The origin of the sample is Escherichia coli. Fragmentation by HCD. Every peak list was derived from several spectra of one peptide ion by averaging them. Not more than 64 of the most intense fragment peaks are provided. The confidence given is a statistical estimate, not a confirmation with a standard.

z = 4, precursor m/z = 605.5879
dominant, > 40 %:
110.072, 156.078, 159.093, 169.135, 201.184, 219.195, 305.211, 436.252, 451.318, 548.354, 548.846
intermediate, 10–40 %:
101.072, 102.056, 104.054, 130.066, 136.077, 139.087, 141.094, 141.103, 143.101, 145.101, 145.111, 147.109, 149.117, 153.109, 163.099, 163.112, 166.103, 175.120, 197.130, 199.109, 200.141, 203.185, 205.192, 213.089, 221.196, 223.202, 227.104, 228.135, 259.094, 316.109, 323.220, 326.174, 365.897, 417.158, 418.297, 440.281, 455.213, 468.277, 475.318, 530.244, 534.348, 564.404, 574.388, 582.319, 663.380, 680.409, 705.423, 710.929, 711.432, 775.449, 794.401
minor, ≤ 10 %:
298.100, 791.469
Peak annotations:
y_1 +H: 156.078
y_2 +C(+57.02): 316.109
y_3 +T: 417.158
y_4 +I: 530.244
b_1 +(+304.21)-M: 436.252
b_3 +LN: 663.380
b_4 2+ +K(+304.21): 548.354
b_7 2+ +PVE: 710.929
b_8 2+ +E: 775.449
y_2-H2O: 298.100
internal PVE: 326.174
internal PVEE: 455.213
Imm-E: 102.056
Imm-M: 104.054
Imm-H: 110.072
intact tag: 305.211
b_4 2+ M+1: 548.846
b_7 2+ M+1: 711.432
Proposed sequence: (+304.21)-MLNK(+304.21)PVEELNIITC(+57.02)H
ID confidence: high
Share of listed intensity explained: 38%; Bonds covered: 9 of 14; Source protein: Acetate kinase (ackA, P0A6A3); Location: 196-210; Order taken from the database: L2-N3, P5-E7, L9-I11